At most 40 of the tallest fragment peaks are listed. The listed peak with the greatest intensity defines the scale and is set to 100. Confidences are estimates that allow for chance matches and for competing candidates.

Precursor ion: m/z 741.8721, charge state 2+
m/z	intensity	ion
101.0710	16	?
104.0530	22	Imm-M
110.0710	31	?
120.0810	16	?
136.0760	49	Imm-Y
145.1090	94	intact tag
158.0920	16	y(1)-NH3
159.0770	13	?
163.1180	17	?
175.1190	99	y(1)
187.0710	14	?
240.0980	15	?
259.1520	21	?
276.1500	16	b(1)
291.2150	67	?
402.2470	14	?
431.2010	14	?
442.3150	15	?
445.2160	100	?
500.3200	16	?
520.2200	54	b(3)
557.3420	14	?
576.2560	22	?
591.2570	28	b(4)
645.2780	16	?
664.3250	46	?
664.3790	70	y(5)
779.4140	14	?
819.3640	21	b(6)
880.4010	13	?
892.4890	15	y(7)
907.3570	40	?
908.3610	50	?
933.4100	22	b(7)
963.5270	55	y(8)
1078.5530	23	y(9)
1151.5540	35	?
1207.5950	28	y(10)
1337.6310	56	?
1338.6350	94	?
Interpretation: (itraq4)-MEDALDNYVIR
Assignment confidence: almost certain, 99%
Calculated mass: 1481.7306 Da | Precursor error: -0.7 ppm | Share of listed intensity explained: 44% | Backbone bonds with an ion: 7 of 10 | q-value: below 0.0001 | Protein match: Propionyl-CoA carboxylase alpha chain, mitochondrial (Pcca, Q91ZA3) | Protein's organism: Mus musculus | Precursor neutral mass: 1481.730 Da

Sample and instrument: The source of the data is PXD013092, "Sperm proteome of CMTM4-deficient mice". The sample was sourced from Mus musculus. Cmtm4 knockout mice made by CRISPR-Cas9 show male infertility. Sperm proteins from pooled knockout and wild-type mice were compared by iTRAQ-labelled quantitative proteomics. Enzyme: trypsin. Note that the instrument was Q Exactive.